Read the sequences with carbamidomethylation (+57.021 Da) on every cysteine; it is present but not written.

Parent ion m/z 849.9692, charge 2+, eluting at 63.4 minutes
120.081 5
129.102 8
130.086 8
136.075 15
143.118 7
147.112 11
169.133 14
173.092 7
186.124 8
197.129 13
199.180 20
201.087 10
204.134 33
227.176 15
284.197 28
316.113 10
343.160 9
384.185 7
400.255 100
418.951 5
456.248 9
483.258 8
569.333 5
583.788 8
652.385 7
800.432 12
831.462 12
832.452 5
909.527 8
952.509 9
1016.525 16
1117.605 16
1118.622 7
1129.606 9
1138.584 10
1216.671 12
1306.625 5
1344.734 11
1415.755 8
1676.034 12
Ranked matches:
1) VPSAGAVDDSALTAALLK | 90%
2) ILGLGDLGANGM(ox)GIPVGK selected as M+1 | 5%
More than one sequence is compatible with the scan.
Monoisotopic mass: 1697.9200 Da
From protein: Interleukin enhancer-binding factor 2 homolog (CG5641, Q9VG73)
Observed mass: 1697.924 Da
Fragment matches for the first candidate:
- 147.112: y1
- 1117.605: y11
- 1216.671: y12
- 1344.734: y14
- 1415.755: y15
- 800.432: y17++
- 197.129: b2
- 483.258: b6
- 129.102: y1-H2O
- 130.086: y1-NH3
- 169.133: a2
- 343.160: internal GAVD
- 384.185: internal PSAGA

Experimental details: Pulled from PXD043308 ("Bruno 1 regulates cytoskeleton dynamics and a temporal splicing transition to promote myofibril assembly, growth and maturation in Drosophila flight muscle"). Sample source (organism): Drosophila melanogaster. Conditions of this sample: material: flight muscle. The digesting enzyme was trypsin. The spectra come from Q Exactive HF, and fragmentation was by HCD.